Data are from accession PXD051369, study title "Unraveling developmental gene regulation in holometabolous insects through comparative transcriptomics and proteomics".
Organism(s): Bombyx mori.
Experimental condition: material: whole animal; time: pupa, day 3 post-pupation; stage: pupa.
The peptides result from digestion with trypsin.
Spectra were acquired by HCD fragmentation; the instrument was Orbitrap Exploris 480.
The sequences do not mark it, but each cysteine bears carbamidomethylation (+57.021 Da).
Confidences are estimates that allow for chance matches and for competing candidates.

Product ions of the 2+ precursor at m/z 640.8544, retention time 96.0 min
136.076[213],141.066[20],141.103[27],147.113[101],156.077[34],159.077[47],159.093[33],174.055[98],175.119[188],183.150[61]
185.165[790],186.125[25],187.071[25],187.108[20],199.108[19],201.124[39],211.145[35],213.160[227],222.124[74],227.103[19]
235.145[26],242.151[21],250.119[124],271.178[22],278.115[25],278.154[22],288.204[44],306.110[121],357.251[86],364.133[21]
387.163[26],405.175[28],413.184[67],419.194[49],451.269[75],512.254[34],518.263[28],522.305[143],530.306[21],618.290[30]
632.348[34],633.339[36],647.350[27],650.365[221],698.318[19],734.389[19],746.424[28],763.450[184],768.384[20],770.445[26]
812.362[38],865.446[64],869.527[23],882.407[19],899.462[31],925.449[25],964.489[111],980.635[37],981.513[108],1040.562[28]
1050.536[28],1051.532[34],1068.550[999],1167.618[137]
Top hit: IVSW(+31.99)LQAYIR [good, 90%]
Mods: dioxidation on W4 | Formula: C60H93N15O16 | Theoretical neutral mass: 1279.6925 Da | Precursor mass error: +1.4 ppm | Matched intensity: 73% | Backbone bonds with an ion: 9 of 9 | Stretches of unproven order: none
Peak identities: 1068.550 is y(8); 185.165 is a(2); 213.160 is b(2); 650.365 is y(5); 136.076 is Y immonium; 175.119 is y(1); 763.450 is y(6); 522.305 is y(4); 1167.618 is y(9); 306.110 is internal SW(+31.99); 964.489 is y(7)-NH3; 981.513 is y(7); 451.269 is y(3); 419.194 is internal SW(+31.99)L; 288.204 is y(2); 633.339 is y(5)-NH3; 1051.532 is y(8)-NH3; 632.348 is prec-NH3^2; 159.093 is W immonium; 746.424 is y(6)-NH3; 518.263 is b(4); 1050.536 is y(8)-H2O; 405.175 is internal VSW(+31.99); 278.115 is internal SW(+31.99)-CO; 271.178 is y(2)-NH3; 242.151 is internal LQ; 187.108 is internal VS